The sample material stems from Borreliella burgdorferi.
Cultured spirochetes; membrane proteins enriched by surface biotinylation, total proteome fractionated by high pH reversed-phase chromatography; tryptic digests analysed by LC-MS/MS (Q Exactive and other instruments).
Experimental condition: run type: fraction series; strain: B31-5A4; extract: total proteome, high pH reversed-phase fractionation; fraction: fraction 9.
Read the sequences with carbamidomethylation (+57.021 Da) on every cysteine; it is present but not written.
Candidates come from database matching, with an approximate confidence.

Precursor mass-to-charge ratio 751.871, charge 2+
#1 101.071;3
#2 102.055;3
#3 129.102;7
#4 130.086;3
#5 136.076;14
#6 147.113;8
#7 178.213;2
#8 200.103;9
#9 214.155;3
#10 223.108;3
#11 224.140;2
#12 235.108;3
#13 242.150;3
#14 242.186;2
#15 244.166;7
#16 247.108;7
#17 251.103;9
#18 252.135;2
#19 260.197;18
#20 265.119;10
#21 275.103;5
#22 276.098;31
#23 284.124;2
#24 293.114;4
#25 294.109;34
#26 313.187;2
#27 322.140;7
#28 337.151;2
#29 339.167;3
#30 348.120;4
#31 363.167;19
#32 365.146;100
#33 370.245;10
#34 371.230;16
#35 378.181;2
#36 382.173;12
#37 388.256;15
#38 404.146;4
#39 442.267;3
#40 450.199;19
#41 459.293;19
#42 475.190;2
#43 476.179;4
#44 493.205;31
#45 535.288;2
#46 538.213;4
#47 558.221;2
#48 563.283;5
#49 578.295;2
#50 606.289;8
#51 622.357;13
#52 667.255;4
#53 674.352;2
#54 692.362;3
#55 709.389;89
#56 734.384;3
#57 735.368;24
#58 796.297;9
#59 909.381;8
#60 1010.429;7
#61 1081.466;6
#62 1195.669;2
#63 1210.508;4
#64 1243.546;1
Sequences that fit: not identified
Neutral mass: 1501.727 Da